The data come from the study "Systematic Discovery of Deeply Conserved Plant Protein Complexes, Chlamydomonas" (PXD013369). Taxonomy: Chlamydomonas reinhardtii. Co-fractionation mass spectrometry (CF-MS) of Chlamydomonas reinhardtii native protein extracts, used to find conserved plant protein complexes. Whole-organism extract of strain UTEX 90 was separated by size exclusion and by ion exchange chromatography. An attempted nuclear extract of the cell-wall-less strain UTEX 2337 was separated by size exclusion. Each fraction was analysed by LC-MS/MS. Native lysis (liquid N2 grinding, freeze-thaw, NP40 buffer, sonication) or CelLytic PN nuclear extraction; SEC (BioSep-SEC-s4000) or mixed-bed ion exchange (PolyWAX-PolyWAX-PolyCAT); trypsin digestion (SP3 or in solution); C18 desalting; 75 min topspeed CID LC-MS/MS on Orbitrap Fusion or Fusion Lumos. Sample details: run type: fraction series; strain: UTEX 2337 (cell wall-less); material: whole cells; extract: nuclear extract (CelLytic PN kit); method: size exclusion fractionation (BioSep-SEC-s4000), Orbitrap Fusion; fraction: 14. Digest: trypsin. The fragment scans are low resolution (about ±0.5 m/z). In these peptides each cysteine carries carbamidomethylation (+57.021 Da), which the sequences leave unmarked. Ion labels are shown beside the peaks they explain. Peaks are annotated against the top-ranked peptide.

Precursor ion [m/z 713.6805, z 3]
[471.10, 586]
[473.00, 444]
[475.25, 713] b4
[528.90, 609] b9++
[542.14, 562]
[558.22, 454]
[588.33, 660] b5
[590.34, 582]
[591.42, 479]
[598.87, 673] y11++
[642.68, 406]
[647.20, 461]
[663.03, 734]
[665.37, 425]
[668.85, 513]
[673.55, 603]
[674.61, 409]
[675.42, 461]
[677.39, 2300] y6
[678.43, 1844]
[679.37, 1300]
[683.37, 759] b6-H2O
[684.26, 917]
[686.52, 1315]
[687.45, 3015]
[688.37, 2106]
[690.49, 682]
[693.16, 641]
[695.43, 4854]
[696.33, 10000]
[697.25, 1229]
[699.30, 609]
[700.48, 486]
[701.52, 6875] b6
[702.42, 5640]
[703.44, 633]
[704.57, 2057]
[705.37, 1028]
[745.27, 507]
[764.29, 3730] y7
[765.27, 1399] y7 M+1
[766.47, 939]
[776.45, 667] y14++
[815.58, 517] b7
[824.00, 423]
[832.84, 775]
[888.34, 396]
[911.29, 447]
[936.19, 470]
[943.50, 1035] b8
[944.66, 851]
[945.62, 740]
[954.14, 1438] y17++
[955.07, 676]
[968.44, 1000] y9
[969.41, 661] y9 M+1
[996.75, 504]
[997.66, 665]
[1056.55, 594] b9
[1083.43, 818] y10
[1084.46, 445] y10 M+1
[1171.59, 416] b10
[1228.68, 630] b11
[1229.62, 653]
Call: TMLELLNQLDGFSSNDDVK
Certainty: near certain, 99%
Mods: none
Monoisotopic mass: 2138.0201 Da
Mass error: -0.2 ppm
Explained intensity: 33%
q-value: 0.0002
Protein's organism: Chlamydomonas reinhardtii
Order not fixed by the main ion series: T1-M2, L3-E4, S14-K19